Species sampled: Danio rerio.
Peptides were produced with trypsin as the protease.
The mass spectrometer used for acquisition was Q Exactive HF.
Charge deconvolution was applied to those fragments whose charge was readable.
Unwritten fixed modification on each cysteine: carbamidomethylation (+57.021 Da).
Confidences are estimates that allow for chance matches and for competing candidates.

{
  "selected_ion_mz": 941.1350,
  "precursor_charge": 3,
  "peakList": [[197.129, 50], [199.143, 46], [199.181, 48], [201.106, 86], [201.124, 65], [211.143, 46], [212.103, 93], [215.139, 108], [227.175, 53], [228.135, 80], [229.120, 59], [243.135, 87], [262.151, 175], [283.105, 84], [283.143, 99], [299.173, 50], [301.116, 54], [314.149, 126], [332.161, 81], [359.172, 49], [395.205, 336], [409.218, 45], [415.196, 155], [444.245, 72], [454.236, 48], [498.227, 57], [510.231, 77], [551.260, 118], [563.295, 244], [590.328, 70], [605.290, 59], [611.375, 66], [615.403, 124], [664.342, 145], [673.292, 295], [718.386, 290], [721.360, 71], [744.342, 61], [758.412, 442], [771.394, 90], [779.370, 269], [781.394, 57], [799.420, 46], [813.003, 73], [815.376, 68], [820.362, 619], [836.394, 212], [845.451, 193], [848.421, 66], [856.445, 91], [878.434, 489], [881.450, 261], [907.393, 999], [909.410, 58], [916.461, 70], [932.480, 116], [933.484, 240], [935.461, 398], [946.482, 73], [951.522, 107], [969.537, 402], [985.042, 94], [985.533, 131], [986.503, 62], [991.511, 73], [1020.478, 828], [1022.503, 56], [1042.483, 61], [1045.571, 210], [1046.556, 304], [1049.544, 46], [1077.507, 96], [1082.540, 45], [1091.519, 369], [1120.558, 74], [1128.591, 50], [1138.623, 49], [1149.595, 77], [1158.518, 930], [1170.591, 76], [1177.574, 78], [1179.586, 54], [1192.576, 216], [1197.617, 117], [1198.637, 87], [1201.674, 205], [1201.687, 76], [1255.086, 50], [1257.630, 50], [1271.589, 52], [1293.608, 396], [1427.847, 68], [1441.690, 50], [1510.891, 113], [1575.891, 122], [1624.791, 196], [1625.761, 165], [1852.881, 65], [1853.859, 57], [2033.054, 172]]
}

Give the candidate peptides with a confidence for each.
VVSTGVQQGIPMPSFTTALSFYDGYR
Reliability: firm, 99%

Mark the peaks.
199.14 b(2), 299.17 internal-QGI, 314.15 internal-PSF-H2O, 332.16 internal-PSF, 395.21 y(3), 444.25 b(5), 510.23 y(4), 605.29 internal-PSFTTA, 673.29 y(5), 799.42 b(8), 820.36 y(6), 856.45 b(9), 907.39 y(7), 935.46 parent-NH3+++, 951.52 b(10)-H2O, 969.54 b(10), 1020.48 y(8), 1049.54 b(11)-NH3, 1091.52 y(9), 1192.58 y(10), 1197.62 b(12), 1293.61 y(11), 1624.79 y(14), 1852.88 y(16)

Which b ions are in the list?
b2, b5, b8, b9, b10 and b12.